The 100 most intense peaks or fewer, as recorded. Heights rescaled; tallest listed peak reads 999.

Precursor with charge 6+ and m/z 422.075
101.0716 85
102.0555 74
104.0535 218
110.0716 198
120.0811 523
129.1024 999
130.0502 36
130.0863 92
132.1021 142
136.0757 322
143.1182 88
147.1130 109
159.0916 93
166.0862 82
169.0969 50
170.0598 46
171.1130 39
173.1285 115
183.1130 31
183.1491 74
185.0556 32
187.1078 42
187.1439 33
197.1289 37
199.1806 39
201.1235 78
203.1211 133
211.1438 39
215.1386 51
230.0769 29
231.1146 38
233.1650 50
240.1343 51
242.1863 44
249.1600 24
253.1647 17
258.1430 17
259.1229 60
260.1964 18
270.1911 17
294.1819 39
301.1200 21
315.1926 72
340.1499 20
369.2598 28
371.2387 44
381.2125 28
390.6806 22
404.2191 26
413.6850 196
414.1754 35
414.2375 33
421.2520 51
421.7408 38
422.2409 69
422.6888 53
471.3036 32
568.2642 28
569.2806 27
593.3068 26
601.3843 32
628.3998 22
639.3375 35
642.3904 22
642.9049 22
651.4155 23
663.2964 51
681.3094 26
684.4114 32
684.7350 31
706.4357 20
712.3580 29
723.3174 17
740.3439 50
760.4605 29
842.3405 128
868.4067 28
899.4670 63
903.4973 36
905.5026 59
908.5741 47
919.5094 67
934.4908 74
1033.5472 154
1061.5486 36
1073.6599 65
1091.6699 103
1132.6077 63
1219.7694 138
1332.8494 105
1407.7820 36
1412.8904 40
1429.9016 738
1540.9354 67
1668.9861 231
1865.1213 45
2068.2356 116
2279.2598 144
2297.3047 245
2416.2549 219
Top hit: MVDNWRPAQPLKNRKIKASFK
Certainty: 90%
Mods: none | Calculated monoisotopic mass: 2526.4006 Da | Matched intensity: 46% | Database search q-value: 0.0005 | Organism: Mus musculus | Neutral mass: 2526.406 Da
Explained peaks: 101.07 [Imm-Q]; 104.05 [Imm-M]; 120.08 [Imm-F]; 129.10 [y1-H2O]; 130.09 [y1-NH3]; 147.11 [y1]; 159.09 [Imm-W]; 203.12 [a2]; 231.11 [b2]; 294.18 [y2]; 381.21 [y3]; 601.38 [y10-H2O++]; 1073.66 [y9-H2O]; 1091.67 [y9]; 1219.77 [y10]; 1332.85 [y11]; 1429.90 [y12]; 1540.94 [y13-NH3]; 1865.12 [y16-NH3]; 2068.24 [y17]; 2297.30 [y19]

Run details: Sample organism: Mus musculus. The peptides under study were measured in the absence of a protease digestion step. What were the spectra measured on? Q Exactive.